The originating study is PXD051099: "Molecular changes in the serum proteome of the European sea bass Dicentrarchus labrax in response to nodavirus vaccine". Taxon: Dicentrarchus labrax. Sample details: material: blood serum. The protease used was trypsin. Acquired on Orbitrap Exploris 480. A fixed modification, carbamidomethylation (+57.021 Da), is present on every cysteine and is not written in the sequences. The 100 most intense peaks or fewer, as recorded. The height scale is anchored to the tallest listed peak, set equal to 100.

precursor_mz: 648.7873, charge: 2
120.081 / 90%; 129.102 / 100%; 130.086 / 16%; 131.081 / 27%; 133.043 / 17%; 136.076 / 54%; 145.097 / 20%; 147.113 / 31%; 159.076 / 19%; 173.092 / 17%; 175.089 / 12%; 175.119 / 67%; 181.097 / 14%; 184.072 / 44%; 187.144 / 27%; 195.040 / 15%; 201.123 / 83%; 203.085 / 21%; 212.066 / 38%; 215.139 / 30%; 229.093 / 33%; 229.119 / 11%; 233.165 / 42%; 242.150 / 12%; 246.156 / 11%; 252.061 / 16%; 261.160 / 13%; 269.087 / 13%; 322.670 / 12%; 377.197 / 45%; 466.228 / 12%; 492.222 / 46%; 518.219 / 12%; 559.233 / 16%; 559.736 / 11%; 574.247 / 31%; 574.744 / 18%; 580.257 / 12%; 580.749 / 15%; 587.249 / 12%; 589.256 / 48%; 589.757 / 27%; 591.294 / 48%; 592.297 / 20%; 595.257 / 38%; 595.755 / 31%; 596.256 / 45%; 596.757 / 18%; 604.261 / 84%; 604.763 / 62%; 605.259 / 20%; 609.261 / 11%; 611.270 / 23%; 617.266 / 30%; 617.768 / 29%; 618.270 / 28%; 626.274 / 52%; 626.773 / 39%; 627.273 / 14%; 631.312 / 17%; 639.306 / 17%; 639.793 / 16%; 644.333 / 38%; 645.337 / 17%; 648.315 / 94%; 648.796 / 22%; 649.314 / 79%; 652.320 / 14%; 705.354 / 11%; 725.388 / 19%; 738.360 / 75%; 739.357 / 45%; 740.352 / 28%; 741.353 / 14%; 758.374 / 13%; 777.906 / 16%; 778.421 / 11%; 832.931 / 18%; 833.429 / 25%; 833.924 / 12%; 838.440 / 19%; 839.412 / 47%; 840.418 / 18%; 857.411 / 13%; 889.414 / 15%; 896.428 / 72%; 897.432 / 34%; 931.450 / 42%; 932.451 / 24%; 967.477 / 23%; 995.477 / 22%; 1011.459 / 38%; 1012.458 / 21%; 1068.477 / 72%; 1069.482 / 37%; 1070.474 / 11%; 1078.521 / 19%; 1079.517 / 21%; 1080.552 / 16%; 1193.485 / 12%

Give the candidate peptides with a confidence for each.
{"NNGDGTFVDMAR": "99%"}

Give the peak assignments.
immonium F: 120.081
y(1): 175.119
b(2)-NH3: 212.066
b(2): 229.093
y(2): 246.156
b(3)-NH3: 269.087
y(3): 377.197
y(4): 492.222
y(5): 591.294
y(5) 13C: 592.297
y(6): 738.360
y(6) 13C: 739.357
y(7): 839.412
y(7) 13C: 840.418
y(8): 896.428
y(8) 13C: 897.432
y(9): 1011.459
y(9) 13C: 1012.458
y(10): 1068.477
y(10) 13C: 1069.482

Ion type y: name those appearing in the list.
y1, y2, y3, y4, y5, y6, y7, y8, y9 and y10.

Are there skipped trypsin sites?
Missed sites: 0.

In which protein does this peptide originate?
Cartilage acidic protein 1b (crtac1b, A0A1L2M119), residues 261 to 272 (shared; other genes: 1).

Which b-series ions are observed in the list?
b2.